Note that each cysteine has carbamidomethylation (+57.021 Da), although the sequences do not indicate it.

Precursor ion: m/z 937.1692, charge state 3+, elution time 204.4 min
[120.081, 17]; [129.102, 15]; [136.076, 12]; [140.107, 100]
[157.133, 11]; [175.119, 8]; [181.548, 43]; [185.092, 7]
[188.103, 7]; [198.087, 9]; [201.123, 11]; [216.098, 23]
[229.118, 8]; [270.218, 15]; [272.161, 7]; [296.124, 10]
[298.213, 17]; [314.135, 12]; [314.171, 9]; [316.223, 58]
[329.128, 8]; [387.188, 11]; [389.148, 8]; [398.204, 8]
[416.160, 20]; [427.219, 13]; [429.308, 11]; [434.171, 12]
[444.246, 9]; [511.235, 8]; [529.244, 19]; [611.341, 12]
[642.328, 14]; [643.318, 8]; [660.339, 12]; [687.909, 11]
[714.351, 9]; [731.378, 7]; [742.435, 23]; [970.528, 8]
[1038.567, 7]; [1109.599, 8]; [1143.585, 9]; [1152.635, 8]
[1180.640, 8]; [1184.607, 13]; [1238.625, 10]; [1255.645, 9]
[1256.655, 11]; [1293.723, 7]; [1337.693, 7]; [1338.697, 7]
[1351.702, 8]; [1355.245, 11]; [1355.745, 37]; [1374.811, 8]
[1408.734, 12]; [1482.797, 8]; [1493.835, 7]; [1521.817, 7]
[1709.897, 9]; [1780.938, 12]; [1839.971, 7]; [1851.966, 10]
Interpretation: NTMSLLAANNLLAGLRGEPMPSELK(+56.03)L
Certainty: 40%
Peak assignments:
- 316.223: y2
- 742.435: y6
- 216.098: b2
- 416.160: b4-H2O
- 529.244: b5-H2O
- 298.213: y2-H2O
- 642.328: b6-H2O
- 427.219: int(PSEL)
- 611.341: int(PSELK(+56.03))
- 434.171: b4
- 660.339: b6
- 314.135: int(PSE)
- 429.308: y3
- 296.124: int(PSE-H2O)
- 714.351: b7-NH3
- 1143.585: b11
- 198.087: b2-H2O
- 970.528: y8
- 1482.797: y13
- 329.128: b3-H2O
- 643.318: b6-NH3
- 731.378: b7
- 188.103: a2
- 1839.971: b18

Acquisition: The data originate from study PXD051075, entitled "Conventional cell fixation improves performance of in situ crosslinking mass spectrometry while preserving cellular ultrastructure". Species in the dataset: Escherichia coli and Homo sapiens. The sample: strain: A549; material: cells; treatment: no fixation; dose: 1 mM labeling reagent; time: 30 min labeling; medium: Ham's F-12K with 10% FBS. The protease here was trypsin. How were the spectra acquired? On Orbitrap Eclipse, using HCD.